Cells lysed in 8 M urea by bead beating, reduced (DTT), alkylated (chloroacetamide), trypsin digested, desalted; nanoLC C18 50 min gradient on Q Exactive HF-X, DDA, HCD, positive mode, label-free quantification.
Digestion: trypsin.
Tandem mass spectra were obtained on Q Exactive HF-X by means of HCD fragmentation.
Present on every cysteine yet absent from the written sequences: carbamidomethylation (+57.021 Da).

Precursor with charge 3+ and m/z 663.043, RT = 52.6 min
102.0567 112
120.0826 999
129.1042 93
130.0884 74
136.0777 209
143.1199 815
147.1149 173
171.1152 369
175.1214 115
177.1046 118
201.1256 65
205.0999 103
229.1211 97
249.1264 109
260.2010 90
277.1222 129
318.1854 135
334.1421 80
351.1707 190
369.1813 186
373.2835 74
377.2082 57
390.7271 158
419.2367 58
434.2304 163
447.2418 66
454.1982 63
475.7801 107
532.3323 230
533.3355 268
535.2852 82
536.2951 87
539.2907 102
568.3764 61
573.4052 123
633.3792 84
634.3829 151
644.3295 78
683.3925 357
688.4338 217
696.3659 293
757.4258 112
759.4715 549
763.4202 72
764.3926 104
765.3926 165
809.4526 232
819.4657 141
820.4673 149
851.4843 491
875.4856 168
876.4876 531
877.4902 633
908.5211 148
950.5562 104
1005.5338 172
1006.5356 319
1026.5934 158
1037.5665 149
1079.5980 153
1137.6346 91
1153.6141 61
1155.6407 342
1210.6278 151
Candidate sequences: {"RLQAVDPAVEVLYVGTEK": "99%"}
Modifications: none; Elemental formula: C89H147N23O28; Theoretical neutral mass: 1986.0786 Da; Bonds covered: 10 of 17; Protein's organism: Carnobacterium divergens; Neutral mass: 1986.107 Da
Ion assignments:
ion	m/z
imm E	102.0567
y1-H2O	129.1042
y1-NH3	130.0884
imm Y	136.0777
y1	147.1149
y3	377.2082
b7²⁺	390.7271
y4	434.2304
b9²⁺	475.7801
b6	683.3925
y6	696.3659
b7-NH3	763.4202
y7	809.4526
b8	851.4843
y8	908.5211
b9	950.5562
y9	1037.5665
b10	1079.5980